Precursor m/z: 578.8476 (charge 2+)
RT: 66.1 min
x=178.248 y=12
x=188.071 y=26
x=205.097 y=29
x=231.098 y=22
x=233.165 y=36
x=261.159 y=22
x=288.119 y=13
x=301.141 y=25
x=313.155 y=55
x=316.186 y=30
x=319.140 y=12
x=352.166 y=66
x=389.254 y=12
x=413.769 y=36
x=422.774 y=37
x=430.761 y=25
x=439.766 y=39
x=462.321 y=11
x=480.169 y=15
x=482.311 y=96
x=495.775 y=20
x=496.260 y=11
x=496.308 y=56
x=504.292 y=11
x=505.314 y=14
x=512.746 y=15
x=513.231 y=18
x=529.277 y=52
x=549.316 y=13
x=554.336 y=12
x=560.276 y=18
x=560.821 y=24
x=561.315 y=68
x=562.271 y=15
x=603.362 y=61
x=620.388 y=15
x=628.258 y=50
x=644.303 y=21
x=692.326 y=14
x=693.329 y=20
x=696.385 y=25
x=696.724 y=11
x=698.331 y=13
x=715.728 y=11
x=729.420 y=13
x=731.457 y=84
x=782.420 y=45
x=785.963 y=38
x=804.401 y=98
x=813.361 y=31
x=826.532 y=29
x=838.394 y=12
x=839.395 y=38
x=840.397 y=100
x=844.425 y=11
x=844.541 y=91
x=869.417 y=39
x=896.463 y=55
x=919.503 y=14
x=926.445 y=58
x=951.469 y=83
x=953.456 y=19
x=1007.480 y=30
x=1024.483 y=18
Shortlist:
#1 SRIFVKIFF | secure, 99%
Modifications: none; Elemental formula: C59H89N13O11; Matched intensity: 23%; Bond coverage: 5 of 8; Order taken from the database: S1-F4
Peak annotations: 313.155 y2; 554.336 y4; 504.292 b4; 603.362 b5; 731.457 b6; 844.541 b7; 422.774 b7²⁺; 496.308 b8²⁺; 826.532 b7-H2O; 413.769 b7-H2O²⁺; 389.254 internal KIF

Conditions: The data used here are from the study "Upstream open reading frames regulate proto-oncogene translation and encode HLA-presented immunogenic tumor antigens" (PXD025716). Organism: Homo sapiens. Experimental condition: material: CD34-enriched hematopoietic progenitor cells from mobilized blood; clinical group: benign (no hematological malignancy); extract: HLA class I peptides (W6/32 immunoaffinity); method: nano-LC-MS/MS, Orbitrap Fusion Lumos, CID, positive. Protease digestion: not performed. Fragmentation: CID.